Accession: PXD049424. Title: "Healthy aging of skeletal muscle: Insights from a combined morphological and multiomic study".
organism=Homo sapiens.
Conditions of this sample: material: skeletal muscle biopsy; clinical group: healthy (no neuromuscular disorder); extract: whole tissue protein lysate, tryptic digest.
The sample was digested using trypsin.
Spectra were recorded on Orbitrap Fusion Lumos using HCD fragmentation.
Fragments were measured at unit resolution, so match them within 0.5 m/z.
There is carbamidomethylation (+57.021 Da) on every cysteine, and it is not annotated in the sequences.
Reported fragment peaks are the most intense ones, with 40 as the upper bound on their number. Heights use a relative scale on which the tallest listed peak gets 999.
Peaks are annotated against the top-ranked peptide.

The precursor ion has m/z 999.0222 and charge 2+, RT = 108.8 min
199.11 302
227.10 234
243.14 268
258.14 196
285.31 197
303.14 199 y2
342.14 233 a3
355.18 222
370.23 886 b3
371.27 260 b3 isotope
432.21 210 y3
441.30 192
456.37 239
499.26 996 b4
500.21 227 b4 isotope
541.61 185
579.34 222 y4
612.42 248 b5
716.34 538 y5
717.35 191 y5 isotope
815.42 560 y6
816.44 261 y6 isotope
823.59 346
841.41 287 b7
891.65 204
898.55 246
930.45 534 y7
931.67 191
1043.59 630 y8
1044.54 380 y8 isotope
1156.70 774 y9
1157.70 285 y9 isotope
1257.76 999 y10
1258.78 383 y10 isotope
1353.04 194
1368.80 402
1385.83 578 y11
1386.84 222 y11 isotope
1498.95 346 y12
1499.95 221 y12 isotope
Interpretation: (+27.99)-DLLELQTLIDVHFEQR (prob. 0.75); else none of these (prob. 0.25)
Neutral mass: 1996.030 Da